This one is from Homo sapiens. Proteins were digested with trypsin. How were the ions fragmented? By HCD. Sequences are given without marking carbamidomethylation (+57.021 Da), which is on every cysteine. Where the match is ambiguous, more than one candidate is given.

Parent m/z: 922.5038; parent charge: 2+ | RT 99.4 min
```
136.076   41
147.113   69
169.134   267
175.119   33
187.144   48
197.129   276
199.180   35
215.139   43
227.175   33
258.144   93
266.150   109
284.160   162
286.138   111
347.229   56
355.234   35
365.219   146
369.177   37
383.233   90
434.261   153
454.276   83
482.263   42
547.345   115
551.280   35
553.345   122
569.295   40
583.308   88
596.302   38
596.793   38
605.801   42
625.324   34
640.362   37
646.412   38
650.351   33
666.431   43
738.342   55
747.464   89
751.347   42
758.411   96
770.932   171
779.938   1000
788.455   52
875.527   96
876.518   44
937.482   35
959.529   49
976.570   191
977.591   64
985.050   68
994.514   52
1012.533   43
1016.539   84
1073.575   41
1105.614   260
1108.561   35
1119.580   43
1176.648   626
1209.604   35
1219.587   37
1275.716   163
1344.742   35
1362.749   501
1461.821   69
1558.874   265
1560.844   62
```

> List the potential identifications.
DGIPVSVAETQTVISSIK
Estimated confidence: very strong

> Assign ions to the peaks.
y1 at 147.113, int. PV-28 at 169.134, int. PV at 197.129, a3 at 258.144, int. PVS-18 at 266.150, int. PVS at 284.160, b3 at 286.138, y3 at 347.229, y4 at 434.261, b5 at 482.263, y5 at 547.345, b6-18 at 551.280, b6 at 569.295, int. PVSVAE at 583.308, y6 at 646.412, b7-18 at 650.351, y7 at 747.464, y15-18(2+) at 770.932, y15(2+) at 779.938, y8 at 875.527, y9 at 976.570, y10 at 1105.614, y11 at 1176.648, y12 at 1275.716, y13-18 at 1344.742, y13 at 1362.749, y14 at 1461.821, y15 at 1558.874

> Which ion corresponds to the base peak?
The peak at m/z 779.938 comes from y15(2+), that is, the last 15 residues (PVSVAETQTVISSIK), charge 2+.